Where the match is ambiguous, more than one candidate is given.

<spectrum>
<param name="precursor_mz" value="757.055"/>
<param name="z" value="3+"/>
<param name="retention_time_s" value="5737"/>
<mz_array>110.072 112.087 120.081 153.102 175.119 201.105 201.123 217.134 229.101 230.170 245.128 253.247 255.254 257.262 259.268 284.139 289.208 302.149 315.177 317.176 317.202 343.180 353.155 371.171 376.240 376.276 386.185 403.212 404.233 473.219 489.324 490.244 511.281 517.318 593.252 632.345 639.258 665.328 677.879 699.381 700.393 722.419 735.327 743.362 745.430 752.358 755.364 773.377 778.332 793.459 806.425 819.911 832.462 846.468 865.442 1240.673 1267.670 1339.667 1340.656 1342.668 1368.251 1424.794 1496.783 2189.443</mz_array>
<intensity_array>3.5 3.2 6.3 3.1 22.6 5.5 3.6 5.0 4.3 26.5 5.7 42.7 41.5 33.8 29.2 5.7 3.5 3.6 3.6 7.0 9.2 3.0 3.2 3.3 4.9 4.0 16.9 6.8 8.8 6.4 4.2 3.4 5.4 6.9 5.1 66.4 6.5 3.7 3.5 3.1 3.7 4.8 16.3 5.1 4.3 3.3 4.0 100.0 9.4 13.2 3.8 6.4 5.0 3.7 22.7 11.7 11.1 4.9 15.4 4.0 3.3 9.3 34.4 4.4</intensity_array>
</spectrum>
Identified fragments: R-NH3 immonium at 112.087, F immonium at 120.081, y1 at 175.119, PM-CO internal at 201.105, SI internal at 201.123, PF-CO internal at 217.134, PM internal at 229.101, cleaved tag at 230.170, PF internal at 245.128, PW internal at 284.139, a1 at 289.208, PFG internal at 302.149, b1 at 317.202, PWS internal at 371.171, a2 at 376.240, y3-NH3 at 386.185, y3 at 403.212, b2 at 404.233, y4-NH3 at 473.219, a3 at 489.324, y4 at 490.244, b3 at 517.318, b4 at 632.345, PFGLLD[+21.9819] internal at 665.328, b5 at 745.430, y6-H2O at 755.364, y6 at 773.377, b6 at 832.462, b12 at 1496.783
Candidate: [+229.1629]-SSIDISPFGLLDPWSPMR plus a sodium ion in place of a proton (+21.982 Da), site not determined
Probability: 90%

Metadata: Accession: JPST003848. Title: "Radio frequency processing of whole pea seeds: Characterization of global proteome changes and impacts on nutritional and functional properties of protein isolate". Sample origin: Lathyrus oleraceus subsp. oleraceus. Proteolysis: trypsin. Measurements were performed with Q Exactive as the instrument.